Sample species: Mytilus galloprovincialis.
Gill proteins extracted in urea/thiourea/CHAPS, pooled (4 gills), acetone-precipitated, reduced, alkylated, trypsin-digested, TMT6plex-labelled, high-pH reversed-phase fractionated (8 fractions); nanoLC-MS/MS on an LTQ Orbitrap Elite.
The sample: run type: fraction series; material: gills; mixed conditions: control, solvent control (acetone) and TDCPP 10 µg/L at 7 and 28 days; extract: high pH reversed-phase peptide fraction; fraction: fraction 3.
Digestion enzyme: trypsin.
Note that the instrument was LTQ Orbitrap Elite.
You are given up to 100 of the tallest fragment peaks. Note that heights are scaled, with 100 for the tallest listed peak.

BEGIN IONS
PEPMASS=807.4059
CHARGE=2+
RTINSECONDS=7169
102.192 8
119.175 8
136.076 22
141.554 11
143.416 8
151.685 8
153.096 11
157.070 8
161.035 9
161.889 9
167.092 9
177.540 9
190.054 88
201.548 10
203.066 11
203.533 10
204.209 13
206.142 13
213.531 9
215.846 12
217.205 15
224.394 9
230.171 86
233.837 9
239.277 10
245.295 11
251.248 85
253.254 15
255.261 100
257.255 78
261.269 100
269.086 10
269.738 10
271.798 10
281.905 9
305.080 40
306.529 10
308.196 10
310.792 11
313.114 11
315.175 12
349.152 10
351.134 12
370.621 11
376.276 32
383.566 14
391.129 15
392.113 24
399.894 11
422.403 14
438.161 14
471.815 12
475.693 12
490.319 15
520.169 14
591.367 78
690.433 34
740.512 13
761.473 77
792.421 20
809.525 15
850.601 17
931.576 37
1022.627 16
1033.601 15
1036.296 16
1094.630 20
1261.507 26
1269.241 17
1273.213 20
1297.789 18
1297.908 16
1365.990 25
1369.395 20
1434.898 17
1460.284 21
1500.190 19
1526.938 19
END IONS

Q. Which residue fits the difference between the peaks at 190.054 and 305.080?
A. The observed gap, 115.026, agrees with the residue mass of aspartate (D), 115.027.

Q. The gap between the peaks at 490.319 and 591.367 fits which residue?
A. The two peaks differ by 101.048; this matches threonine (T), residue mass 101.048.

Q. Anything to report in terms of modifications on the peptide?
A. Yes, it bears acetylation on the N-terminus, oxidation on M1 and a TMT 6/10/11-plex tag on K12.

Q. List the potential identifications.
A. (ac)-M(ox)DSQYGIAVTNK(tmt) (high, 99%)

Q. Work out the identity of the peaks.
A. 376.28 = y1, 490.32 = y2, 591.37 = y3, 690.43 = y4, 761.47 = y5, 931.58 = y7, 1094.63 = y8, 190.05 = b1, 305.08 = b2, 392.11 = b3, 520.17 = b4, 349.15 = internal QYG, 136.08 = imm(Y), 230.17 = tag ion